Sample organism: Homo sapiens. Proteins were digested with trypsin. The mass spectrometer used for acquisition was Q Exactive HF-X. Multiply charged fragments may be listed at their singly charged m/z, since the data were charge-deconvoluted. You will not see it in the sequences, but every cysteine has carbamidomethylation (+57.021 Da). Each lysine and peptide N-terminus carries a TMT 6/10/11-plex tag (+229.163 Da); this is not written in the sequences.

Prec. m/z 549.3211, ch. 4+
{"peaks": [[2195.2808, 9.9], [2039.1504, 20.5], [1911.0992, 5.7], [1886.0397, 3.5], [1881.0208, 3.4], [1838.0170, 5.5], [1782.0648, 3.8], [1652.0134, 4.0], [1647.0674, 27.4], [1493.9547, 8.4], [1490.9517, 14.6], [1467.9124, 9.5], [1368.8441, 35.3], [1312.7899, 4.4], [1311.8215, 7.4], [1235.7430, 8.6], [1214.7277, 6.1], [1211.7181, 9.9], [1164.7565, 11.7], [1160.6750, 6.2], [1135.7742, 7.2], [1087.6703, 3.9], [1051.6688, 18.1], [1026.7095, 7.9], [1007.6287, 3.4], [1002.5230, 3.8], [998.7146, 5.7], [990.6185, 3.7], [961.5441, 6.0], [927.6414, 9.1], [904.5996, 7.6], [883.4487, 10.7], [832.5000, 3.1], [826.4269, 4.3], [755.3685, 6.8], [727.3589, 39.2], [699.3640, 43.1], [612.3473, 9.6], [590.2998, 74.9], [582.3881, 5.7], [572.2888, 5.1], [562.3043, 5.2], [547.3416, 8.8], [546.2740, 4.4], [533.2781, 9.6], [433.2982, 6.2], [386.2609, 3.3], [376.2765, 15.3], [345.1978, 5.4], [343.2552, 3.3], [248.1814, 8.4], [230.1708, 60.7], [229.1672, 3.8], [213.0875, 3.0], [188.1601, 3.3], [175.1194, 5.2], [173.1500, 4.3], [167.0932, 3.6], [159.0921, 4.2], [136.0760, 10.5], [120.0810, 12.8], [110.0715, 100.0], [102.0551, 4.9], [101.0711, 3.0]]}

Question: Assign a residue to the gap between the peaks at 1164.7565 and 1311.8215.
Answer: The separation is 147.0650, consistent with phenylalanine (F) at residue mass 147.0684.

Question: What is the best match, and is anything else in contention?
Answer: DSTGHVGFIFKNGK
Confidence: 99%

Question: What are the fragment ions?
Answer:
- 110.0715: imm. H
- 590.2998: b4
- 230.1708: intact tag
- 699.3640: a5
- 727.3589: b5
- 1368.8441: y8
- 1051.6688: y5
- 376.2765: y1
- 120.0810: imm. F
- 1164.7565: y6
- 883.4487: b7
- 533.2781: b3
- 1467.9124: y9
- 547.3416: y3
- 904.5996: y4
- 1311.8215: y7
- 433.2982: y2
- 345.1978: b1
- 562.3043: a4
- 572.2888: b4-18
- 826.4269: b6

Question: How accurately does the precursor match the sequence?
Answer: Referenced to the computed m/z of 549.3201, the error is +1.7 ppm.

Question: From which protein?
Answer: Syntenin-1 (SDCBP, O00560), residues 204 to 217.